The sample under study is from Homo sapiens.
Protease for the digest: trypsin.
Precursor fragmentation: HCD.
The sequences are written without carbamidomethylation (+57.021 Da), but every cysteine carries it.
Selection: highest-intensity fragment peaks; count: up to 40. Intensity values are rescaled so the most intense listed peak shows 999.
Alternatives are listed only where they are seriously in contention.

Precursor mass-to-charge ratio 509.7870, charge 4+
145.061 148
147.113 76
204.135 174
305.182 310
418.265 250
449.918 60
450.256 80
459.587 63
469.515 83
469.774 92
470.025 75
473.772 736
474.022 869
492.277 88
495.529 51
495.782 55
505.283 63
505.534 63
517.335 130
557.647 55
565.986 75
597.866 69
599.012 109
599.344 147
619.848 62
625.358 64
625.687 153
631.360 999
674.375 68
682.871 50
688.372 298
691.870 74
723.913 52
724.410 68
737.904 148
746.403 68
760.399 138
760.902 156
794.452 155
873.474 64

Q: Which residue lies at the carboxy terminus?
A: Lysine, i.e. K.

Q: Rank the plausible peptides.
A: {"GSPVRCGQAVRLTHVLTGK": "very strong, 99%"}

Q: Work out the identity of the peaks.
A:
145.06	b2
147.11	y1
204.14	y2
305.18	y3
418.27	y4
473.77	y17⁴⁺
474.02	y17⁴⁺+i
495.53	y18⁴⁺
495.78	y18⁴⁺+i
505.28	parent-H2O⁴⁺
505.53	parent-H2O⁴⁺+i
517.34	y5
565.99	y15³⁺
597.87	y11²⁺
599.01	y16³⁺
599.34	y16³⁺+i
631.36	y17³⁺
682.87	b13-H2O²⁺
691.87	b13²⁺
760.40	b14²⁺
760.90	b14²⁺+i